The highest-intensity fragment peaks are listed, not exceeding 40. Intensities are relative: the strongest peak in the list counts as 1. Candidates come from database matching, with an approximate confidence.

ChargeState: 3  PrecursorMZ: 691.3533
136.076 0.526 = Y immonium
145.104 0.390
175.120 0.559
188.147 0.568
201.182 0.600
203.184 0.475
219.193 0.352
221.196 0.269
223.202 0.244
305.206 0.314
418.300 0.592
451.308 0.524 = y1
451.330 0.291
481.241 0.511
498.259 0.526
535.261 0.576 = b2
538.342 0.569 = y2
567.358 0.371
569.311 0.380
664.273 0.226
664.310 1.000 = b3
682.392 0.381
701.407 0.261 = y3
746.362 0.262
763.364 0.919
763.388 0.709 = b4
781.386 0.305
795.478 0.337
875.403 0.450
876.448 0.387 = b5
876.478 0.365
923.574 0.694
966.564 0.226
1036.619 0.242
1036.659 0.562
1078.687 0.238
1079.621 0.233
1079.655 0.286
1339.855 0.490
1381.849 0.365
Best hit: [iTRAQ8plex]-DDEVIC[Carbamidomethyl]TSFYSK[iTRAQ8plex]
Certainty: almost certain
Lower-ranked matches: none
Mods: an iTRAQ 8-plex tag on the N-terminus, carbamidomethylation on C6 and an iTRAQ 8-plex tag on K12
Monoisotopic mass: 2071.0393 Da
Error: -0.6 ppm
Backbone bonds with an ion: 7 of 11
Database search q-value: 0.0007
From protein: Laminin subunit alpha 2 (LAMA2, A0ABI7XR20)
Species: Felis catus
Observed mass: 2071.038 Da

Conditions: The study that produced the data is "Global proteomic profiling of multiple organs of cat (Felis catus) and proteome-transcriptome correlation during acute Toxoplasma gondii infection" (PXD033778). Sample source (organism): Felis catus. Experimental condition: time: 7 days post-infection. Proteins were proteolysed with trypsin. For these measurements the instrument was TripleTOF 5600.